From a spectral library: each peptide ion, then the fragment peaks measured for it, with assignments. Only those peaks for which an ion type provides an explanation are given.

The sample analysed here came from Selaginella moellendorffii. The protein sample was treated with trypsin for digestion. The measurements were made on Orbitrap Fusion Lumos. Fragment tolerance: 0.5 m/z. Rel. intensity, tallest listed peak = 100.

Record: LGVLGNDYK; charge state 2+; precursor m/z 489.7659
270.4 → 15.3 [b3]
310.4 → 18.7 [y2]
480.8 → 100.0 [p-H2O++]
554.5 → 24.5 [b6]
596.4 → 75.8 [y5]
597.3 → 17.1 [y5 13C]
669.5 → 22.2 [b7]
709.4 → 49.8 [y6]
Match confidence: near certain, 99%

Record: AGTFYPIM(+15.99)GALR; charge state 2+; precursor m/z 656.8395
522.4 → 30.0 [b5-H2O]
523.3 → 9.1 [b5-H2O 13C]
540.5 → 23.2 [b5]
647.9 → 95.8 [p-H2O++]
750.3 → 10.9 [b7]
773.6 → 100.0 [y7]
774.6 → 29.4 [y7 13C]
936.7 → 40.8 [y8]
937.6 → 16.1 [y8 13C]
Match confidence: near certain, 99%

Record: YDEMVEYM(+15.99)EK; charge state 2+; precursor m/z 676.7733
279.2 → 17.1 [b2]
408.3 → 25.5 [b3]
539.3 → 23.8 [b4]
586.4 → 27.7 [y4]
620.3 → 18.1 [b5-H2O]
638.4 → 41.5 [b5]
668.1 → 57.7 [p-H2O++]
715.4 → 100.0 [y5]
716.4 → 30.1 [y5 13C]
814.6 → 82.0 [y6]
815.6 → 22.3 [y6 13C]
945.6 → 47.6 [y7]
946.6 → 20.3 [y7 13C]
1074.7 → 59.6 [y8]
1075.8 → 20.2 [y8 13C]
1206.7 → 15.2 [b9]
Match confidence: near certain, 99%